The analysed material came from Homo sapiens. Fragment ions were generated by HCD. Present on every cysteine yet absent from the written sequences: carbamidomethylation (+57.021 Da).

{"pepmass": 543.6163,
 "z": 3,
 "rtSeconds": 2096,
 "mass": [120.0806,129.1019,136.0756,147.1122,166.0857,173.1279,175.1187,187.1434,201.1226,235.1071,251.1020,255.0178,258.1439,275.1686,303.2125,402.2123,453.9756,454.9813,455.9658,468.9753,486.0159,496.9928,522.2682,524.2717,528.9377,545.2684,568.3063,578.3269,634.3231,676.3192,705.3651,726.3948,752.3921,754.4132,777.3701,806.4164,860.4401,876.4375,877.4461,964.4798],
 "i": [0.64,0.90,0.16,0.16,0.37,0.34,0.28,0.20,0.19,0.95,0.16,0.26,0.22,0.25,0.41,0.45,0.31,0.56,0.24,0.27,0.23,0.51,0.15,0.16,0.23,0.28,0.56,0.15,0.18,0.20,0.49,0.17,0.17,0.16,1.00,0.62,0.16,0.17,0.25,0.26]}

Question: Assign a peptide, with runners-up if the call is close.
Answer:
* NDKPLPSATARPNTF: confident

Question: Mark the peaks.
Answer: imm F = 120.0806; y(7) = 806.4164; b(5) = 568.3063; y(6) = 705.3651; y(1) = 166.0857; y(9) = 964.4798; y(8) = 877.4461; y(5) = 634.3231; b(7) = 752.3921; y(10)-H2O++ = 522.2682

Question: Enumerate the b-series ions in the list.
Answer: b5 and b7.

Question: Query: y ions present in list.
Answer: y1, y5, y6, y7, y8 and y9.

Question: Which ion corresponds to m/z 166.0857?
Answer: The peak at m/z 166.0857 is the ion y(1), which here means the last residue (F), charge 1+.

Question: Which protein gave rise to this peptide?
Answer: Eukaryotic translation initiation factor 4 gamma 3 (EIF4G3, O43432), residues 1137 to 1151.